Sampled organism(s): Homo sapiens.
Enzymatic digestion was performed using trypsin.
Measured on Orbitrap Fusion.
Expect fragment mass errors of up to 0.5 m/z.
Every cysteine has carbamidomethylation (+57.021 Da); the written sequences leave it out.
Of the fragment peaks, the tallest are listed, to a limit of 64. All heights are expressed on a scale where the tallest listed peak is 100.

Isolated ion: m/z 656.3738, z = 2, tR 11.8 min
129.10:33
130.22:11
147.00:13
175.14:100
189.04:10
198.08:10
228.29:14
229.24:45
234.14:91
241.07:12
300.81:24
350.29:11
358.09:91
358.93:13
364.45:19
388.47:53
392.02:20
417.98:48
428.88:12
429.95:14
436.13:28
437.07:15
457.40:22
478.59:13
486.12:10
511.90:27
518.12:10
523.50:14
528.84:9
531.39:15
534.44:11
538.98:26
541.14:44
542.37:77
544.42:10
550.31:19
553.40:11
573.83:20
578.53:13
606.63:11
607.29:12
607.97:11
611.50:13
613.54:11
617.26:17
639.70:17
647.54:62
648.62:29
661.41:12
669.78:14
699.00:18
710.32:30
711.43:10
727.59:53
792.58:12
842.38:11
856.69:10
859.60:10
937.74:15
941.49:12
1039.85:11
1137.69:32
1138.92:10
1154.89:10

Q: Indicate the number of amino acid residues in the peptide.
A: Its length is 11 residues.

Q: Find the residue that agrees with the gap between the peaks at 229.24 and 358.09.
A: A difference of 128.85 is observed; it matches glutamate (E), residue mass 129.04.

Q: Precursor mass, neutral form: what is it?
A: Neutral mass = 2 × (m/z − 1.00728) = 1310.733 Da.

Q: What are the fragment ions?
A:
ion	m/z
y1	175.14
y3	388.47
y6	727.59
y6 2+	364.45
y9 2+	542.37
b2	229.24
b3	358.09
b4	457.40
b10	1137.69
y5-NH3	613.54
y8-NH3	937.74
prec-H2O 2+	647.54
b3 iso1	358.93

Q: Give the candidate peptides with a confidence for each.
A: VEEVKPLEGRR
ID confidence: firm, 99%
Lower-ranked matches: none found

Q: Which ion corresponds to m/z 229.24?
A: m/z 229.24 = b2; the first 2 residues (VE), charge 1+.